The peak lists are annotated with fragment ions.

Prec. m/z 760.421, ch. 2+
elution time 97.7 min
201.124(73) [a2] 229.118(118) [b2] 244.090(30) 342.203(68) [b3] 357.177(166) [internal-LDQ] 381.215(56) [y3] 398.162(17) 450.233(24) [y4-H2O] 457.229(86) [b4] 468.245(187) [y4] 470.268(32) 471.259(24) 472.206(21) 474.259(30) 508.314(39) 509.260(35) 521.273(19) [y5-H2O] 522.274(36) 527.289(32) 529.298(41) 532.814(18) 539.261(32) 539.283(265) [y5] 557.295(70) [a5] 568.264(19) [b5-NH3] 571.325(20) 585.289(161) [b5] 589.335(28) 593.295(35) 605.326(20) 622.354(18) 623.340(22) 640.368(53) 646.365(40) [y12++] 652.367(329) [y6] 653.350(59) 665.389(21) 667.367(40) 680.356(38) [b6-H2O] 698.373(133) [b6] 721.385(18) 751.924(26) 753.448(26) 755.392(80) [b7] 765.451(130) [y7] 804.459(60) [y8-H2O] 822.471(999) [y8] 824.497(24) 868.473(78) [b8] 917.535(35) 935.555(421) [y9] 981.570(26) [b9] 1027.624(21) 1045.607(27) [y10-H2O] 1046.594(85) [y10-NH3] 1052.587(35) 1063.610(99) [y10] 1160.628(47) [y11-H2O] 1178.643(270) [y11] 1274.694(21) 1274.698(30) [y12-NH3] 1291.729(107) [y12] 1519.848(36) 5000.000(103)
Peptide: DILDQLGLLASFSK
How sure: firm, 99%
PTMs: none
Chemical formula: C69H114N16O22
Calculated mass: 1518.8294 Da
Explained intensity: 80%
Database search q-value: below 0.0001
Measured neutral mass: 1518.827 Da

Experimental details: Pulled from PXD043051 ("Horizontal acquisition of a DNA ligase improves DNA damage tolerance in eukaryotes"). The sample is from Adineta vaga. Conditions of this sample: material: whole animal soluble protein extract. The digest was prepared with trypsin. Source instrument: timsTOF Pro.